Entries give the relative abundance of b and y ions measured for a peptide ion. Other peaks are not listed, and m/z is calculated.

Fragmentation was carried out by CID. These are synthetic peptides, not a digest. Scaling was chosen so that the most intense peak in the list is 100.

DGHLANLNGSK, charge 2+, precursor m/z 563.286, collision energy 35
234.145 2 y(2)
291.166 5 y(3)
310.115 46 b(3)
405.209 10 y(4)
423.199 28 b(4)
446.717 1 b(9) 2+
477.262 82 y(9) 2+
490.233 2 b(10) 2+
494.236 18 b(5)
505.773 30 y(10) 2+
518.293 8 y(5)
608.279 6 b(6)
632.336 30 y(6)
703.373 100 y(7)
721.363 9 b(7)
816.457 66 y(8)
835.406 4 b(8)
892.427 3 b(9)
979.459 4 b(10)

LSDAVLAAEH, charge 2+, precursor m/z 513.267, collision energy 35
156.077 3 y(1)
201.123 14 b(2)
285.119 5 y(2)
316.150 9 b(3)
355.695 7 y(7) 2+
356.156 34 y(3)
387.187 22 b(4)
413.209 6 y(8) 2+
427.194 51 y(4)
456.725 8 y(9) 2+
486.256 61 b(5)
540.278 100 y(5)
599.340 31 b(6)
639.346 54 y(6)
670.377 46 b(7)
710.383 15 y(7)
741.414 7 b(8)
825.410 42 y(8)
870.457 3 b(9)
912.442 13 y(9)

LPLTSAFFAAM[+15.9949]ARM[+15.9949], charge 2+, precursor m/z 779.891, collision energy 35
322.154 5 y(2)
324.228 7 b(3)
393.191 14 y(3)
425.276 11 b(4)
512.308 5 b(5)
540.227 25 y(4)
583.345 20 b(6)
611.264 52 y(5)
618.281 16 y(11) 2+
674.823 5 y(12) 2+
682.301 70 y(6)
697.368 50 b(13) 2+
723.349 30 y(13) 2+
730.413 21 b(7)
829.370 88 y(7)
877.482 14 b(8)
948.519 18 b(9)
976.438 100 y(8)
1019.556 12 b(10)
1047.475 46 y(9)
1134.507 52 y(10)
1166.591 12 b(11)
1235.555 45 y(11)
1237.629 9 b(12)
1348.639 14 y(12)
1393.730 9 b(13)

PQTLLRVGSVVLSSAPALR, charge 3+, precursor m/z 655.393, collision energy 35
226.119 6 b(2)
228.650 2 y(4) 2+
327.166 2 b(3)
355.221 2 b(6) 2+
359.240 2 y(3)
404.756 2 b(7) 2+
407.743 1 y(8) 2+
433.266 2 b(8) 2+
440.250 3 b(4)
456.293 60 y(4)
457.277 23 y(9) 2+
476.782 6 b(9) 2+
526.317 42 b(10) 2+
527.330 41 y(5)
550.327 1 y(11) 2+
553.334 5 b(5)
575.851 85 b(11) 2+
578.838 2 y(12) 2+
614.362 49 y(6)
628.372 6 y(13) 2+
632.393 73 b(12) 2+
675.909 26 b(13) 2+
701.394 100 y(7)
706.423 6 y(14) 2+
709.436 7 b(6)
719.425 17 b(14) 2+
754.943 29 b(15) 2+
762.965 12 y(15) 2+
803.470 2 b(16) 2+
808.504 5 b(7)
814.478 50 y(8)
819.507 13 y(16) 2+
838.988 2 b(17) 2+
865.525 4 b(8)
870.031 60 y(17) 2+
895.530 4 b(18) 2+
913.547 13 y(9)
934.060 4 y(18) 2+
952.557 2 b(9)
1051.626 14 b(10)
1150.694 9 b(11)
1156.668 1 y(12)
1263.778 1 b(12)

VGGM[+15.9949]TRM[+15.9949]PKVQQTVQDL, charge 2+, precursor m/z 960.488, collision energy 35
618.303 10 b(6)
723.863 20 b(13) 2+
765.338 30 b(7)
773.397 30 b(14) 2+
831.421 20 y(7)
837.427 20 b(15) 2+
853.932 20 y(14) 2+
882.443 10 y(15) 2+
894.940 100 b(16) 2+
910.953 20 y(16) 2+
930.489 30 y(8)
990.486 10 b(9)
1089.554 30 b(10)
1155.637 20 y(10)
1217.613 20 b(11)

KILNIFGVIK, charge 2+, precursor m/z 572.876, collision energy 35
242.186 7 b(2)
260.197 8 y(2)
338.723 3 y(6) 2+
355.270 4 b(3)
359.265 2 y(3)
416.287 8 y(4)
443.281 3 b(8) 2+
452.287 7 y(8) 2+
469.313 2 b(4)
499.823 2 b(9) 2+
508.829 6 y(9) 2+
563.355 42 y(5)
582.397 3 b(5)
676.439 17 y(6)
729.466 8 b(6)
786.487 6 b(7)
790.482 33 y(7)
885.556 24 b(8)
903.566 100 y(8)
998.640 24 b(9)
1016.650 52 y(9)

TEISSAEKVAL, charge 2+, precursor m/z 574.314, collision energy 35
203.139 20 y(2)
231.098 23 b(2)
302.207 2 y(3)
344.182 12 b(3)
423.714 2 b(8) 2+
430.302 7 y(4)
431.214 8 b(4)
459.269 26 y(9) 2+
473.248 23 b(9) 2+
508.767 100 b(10) 2+
518.246 3 b(5)
523.790 2 y(10) 2+
559.345 14 y(5)
589.283 3 b(6)
630.382 9 y(6)
717.414 15 y(7)
718.325 9 b(7)
804.446 28 y(8)
846.420 5 b(8)
917.530 25 y(9)
945.489 47 b(9)
1016.526 32 b(10)